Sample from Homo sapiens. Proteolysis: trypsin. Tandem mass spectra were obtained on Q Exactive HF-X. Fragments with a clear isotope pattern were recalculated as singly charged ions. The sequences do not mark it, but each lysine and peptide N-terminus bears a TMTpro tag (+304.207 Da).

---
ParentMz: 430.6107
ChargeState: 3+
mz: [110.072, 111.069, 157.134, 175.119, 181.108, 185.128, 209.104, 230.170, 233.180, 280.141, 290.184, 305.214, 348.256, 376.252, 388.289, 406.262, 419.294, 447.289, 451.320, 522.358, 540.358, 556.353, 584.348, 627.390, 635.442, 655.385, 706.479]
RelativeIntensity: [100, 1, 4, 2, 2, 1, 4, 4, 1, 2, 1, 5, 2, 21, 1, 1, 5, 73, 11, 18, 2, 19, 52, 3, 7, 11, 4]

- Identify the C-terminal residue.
  It is lysine (K).

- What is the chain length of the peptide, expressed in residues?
  Residue count: 7.

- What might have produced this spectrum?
  AAHALAK
Posterior probability: 0.99
Also possible: -

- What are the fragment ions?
  451.32 → y1
522.36 → y2
635.44 → y3
706.48 → y4
376.25 → b1
447.29 → b2
584.35 → b3
655.39 → b4
348.26 → a1
419.29 → a2
556.35 → a3
627.39 → a4
157.13 → int(AL-CO)
181.11 → int(AH-CO)
185.13 → int(AL)
209.10 → int(AH)
280.14 → int(AHA)
110.07 → imm H
305.21 → tag ion